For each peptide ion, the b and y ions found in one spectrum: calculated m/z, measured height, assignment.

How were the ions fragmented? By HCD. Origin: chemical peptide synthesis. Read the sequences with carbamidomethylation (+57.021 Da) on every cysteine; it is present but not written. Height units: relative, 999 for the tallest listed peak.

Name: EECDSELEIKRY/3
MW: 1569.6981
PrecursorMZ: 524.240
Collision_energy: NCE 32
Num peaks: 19
182.081 50 y1
233.642 20 y3^2+
259.092 70 b2
290.184 120 y4^2+
338.182 220 y2
354.706 40 y5^2+
411.248 350 y6^2+
466.277 370 y3
475.769 190 y7^2+
519.285 799 y8^2+
576.798 999 y9^2+
579.361 480 y4
656.814 799 y10^2+
708.404 719 y5
721.335 50 y11^2+
821.488 529 y6
950.531 160 y7
1037.563 210 y8
1152.589 90 y9

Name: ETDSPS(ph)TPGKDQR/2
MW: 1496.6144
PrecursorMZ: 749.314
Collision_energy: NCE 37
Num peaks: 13
175.119 70 y1
231.098 50 b2
303.178 999 y2
346.124 50 b3
350.690 130 y6^2+
401.214 50 y7^2+
418.204 140 y3
433.157 40 b4
533.240 20 y9^2+
546.299 20 y4
603.321 90 y5
700.374 919 y6
801.421 150 y7

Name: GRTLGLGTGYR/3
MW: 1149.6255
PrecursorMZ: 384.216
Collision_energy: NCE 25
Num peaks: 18
158.092 20 b3^2+
175.119 70 y1
214.130 20 b2
243.145 20 b5^2+
248.629 80 y4^2+
277.140 10 y5^2+
299.687 20 b6^2+
315.178 70 b3
338.182 70 y2
395.204 490 y3
428.262 70 b4
485.283 999 b5
496.251 180 y4
553.273 559 y5
598.367 290 b6
655.389 120 b7
666.357 10 y6
723.378 10 y7

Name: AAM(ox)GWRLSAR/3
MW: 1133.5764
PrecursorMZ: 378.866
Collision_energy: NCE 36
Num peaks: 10
143.081 250 b2
175.119 586 y1
246.156 119 y2
301.690 119 y5^2+
333.188 358 y3
394.730 206 y6^2+
423.241 999 y7^2+
446.272 608 y4
496.758 130 y8^2+
532.277 22 y9^2+

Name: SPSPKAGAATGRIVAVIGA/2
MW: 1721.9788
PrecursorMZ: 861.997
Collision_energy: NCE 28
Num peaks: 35
147.076 10 y2
185.092 80 b2
260.160 70 y3
272.124 50 b3
359.229 10 y4
369.177 20 b4
430.266 30 y5
497.272 60 b5
568.309 140 b6
597.833 30 b13^2+
625.330 30 b7
647.367 130 b14^2+
677.912 30 y15^2+
682.886 270 b15^2+
696.367 50 b8
726.438 529 y16^2+
732.420 969 b16^2+
767.405 40 b9
769.954 240 y17^2+
788.962 999 b17^2+
817.473 210 b18^2+
818.481 50 y18^2+
855.541 50 y9
868.452 30 b10
956.589 60 y10
1027.626 110 y11
1098.663 50 y12
1155.684 280 y13
1226.722 200 y14
1293.727 30 b14
1354.817 40 y15
1364.765 20 b15
1451.869 80 y16
1463.833 40 b16
1538.901 60 y17

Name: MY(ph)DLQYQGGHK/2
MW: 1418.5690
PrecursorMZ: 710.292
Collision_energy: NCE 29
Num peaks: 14
147.113 180 y1
284.172 60 y2
375.077 370 b2
398.215 380 y4
490.104 999 b3
526.273 220 y5
603.188 300 b4
644.772 180 y10^2+
689.337 789 y6
731.247 220 b5
817.395 430 y7
930.479 310 y8
1022.369 90 b7
1045.506 430 y9